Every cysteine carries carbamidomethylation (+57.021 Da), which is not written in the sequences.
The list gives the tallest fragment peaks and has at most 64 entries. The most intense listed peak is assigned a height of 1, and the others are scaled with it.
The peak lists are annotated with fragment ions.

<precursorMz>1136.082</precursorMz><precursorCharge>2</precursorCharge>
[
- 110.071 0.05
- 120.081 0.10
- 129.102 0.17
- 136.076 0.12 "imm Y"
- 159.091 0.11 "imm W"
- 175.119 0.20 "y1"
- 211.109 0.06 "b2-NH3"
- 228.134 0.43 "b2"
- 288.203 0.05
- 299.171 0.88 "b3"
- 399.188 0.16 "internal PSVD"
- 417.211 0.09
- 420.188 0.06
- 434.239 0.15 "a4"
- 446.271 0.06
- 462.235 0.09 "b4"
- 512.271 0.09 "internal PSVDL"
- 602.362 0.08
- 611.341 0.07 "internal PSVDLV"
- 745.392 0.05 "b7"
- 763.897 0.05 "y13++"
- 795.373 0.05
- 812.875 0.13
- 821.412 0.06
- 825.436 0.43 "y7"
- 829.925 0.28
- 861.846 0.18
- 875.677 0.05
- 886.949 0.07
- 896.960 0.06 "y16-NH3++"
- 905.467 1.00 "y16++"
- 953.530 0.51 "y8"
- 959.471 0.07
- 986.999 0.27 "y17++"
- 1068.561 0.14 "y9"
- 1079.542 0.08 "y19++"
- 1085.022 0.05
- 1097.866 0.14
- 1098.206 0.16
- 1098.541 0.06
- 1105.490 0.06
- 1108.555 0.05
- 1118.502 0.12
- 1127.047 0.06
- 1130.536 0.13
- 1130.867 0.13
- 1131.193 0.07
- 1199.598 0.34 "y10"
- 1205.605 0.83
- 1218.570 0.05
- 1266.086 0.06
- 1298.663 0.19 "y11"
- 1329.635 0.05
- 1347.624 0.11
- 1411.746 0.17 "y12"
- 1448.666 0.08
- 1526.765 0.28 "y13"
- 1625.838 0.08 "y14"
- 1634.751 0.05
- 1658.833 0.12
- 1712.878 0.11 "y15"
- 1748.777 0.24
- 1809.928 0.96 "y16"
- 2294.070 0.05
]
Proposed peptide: INAYPSVDLVMDKPNGPVWR, probability 99%
Theoretical neutral mass: 2270.1518 Da; Intensity explained: 62%; Bonds covered: 14 of 19; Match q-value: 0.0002; Measured neutral mass: 2270.149 Da

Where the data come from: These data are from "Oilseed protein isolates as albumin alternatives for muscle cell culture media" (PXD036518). Sample conditions: organism: Glycine max; material: soybean protein isolate; extract: alkaline extraction, acid precipitation, soluble at pH 7.2, ultrafiltration 3 kDa. The protease here was trypsin. MS instrument: Orbitrap Exploris 480 | fragmentation: HCD.